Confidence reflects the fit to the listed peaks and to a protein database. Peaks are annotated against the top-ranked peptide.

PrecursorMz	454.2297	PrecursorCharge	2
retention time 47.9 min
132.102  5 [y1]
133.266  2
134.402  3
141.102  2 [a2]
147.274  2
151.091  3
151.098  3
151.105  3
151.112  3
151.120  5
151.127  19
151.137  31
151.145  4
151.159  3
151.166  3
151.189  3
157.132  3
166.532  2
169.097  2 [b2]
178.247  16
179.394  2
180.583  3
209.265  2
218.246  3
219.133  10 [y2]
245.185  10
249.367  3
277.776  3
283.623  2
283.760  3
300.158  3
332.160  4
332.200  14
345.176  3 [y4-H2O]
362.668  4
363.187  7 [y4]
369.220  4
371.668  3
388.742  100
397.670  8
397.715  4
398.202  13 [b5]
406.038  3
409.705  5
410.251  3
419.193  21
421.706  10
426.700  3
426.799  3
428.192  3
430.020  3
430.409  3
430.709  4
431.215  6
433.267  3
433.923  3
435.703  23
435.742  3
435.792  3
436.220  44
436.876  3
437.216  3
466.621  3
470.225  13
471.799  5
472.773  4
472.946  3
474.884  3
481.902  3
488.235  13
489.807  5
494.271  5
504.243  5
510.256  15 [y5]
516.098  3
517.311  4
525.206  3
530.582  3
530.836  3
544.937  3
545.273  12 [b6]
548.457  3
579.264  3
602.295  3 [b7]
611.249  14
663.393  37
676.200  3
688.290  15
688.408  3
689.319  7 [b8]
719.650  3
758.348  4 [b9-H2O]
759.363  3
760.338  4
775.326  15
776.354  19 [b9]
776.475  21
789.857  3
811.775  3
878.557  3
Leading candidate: APASAFGSSL
Confidence in the match: high
Molecular formula: C40H62N10O14
Precursor mass error: +0.2 ppm
Share of listed intensity explained: 14%
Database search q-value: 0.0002
From protein: RelA-associated inhibitor (PPP1R13L, Q8WUF5)
Protein's organism: Homo sapiens
Neutral mass: 906.445 Da
Order taken from the database: A1-P2, A3-A5

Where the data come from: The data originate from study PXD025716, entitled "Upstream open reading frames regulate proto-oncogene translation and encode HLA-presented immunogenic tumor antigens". The sample analysed here came from Homo sapiens. HLA class I immunoaffinity purification with pan-HLA antibody W6/32 from CD34-enriched progenitor cells; peptides separated on 25 cm PepMap nano-LC column, 90 min gradient, Orbitrap Fusion Lumos, data-dependent top-speed CID, m/z 400–650. The sample: material: CD34-enriched hematopoietic progenitor cells from mobilized blood; clinical group: benign (no hematological malignancy); extract: HLA class I peptides (W6/32 immunoaffinity); method: nano-LC-MS/MS, Orbitrap Fusion Lumos, CID, positive. These are peptides measured without any protease digest. The peptide ions were fragmented by CID.